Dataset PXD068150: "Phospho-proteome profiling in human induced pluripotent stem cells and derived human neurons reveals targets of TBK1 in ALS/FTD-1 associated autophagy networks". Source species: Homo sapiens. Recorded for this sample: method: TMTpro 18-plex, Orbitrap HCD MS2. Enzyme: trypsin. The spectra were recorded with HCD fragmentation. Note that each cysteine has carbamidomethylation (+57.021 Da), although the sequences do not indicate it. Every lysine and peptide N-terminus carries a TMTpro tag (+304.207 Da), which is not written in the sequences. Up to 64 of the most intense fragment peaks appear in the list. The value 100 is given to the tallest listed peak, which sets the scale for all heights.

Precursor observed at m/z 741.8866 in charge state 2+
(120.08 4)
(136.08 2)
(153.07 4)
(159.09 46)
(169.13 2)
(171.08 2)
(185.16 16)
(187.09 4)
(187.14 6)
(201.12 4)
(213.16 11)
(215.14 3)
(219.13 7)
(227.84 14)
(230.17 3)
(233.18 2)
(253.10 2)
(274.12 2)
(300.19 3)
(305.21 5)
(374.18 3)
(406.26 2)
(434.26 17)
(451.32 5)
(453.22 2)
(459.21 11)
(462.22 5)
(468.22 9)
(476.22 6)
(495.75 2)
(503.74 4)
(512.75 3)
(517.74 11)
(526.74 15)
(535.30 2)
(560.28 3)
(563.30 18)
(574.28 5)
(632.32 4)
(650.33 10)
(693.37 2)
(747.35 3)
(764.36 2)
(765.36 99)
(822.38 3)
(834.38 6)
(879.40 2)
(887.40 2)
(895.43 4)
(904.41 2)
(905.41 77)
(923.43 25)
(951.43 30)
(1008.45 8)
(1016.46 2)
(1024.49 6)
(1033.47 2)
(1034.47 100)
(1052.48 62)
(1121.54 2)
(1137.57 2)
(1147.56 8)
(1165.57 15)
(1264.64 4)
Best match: EESDWTIVLS (confidence 99%)
Mods: only the fixed ones
Calculated monoisotopic mass: 1481.7574 Da
Intensity explained: 65%
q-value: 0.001
Species: Homo sapiens
Fragment matches:
| m/z | ion |
|---|---|
| 219.13 | y2+ |
| 434.26 | b1+ |
| 563.30 | b2+ |
| 650.33 | b3+ |
| 765.36 | b4+ |
| 951.43 | b5+ |
| 1052.48 | b6+ |
| 1165.57 | b7+ |
| 1264.64 | b8+ |
| 201.12 | y2-H2O+ |
| 300.19 | y3-H2O+ |
| 632.32 | b3-H2O+ |
| 747.35 | b4-H2O+ |
| 1034.47 | b6-H2O+ |
| 1147.56 | b7-H2O+ |
| 406.26 | a1+ |
| 535.30 | a2+ |
| 1024.49 | a6+ |
| 1137.57 | a7+ |
| 185.16 | int IV-CO |
| 187.14 | int TI-CO |
| 213.16 | int IV |
| 215.14 | int TI |
| 159.09 | imm. W |
| 305.21 | intact tag |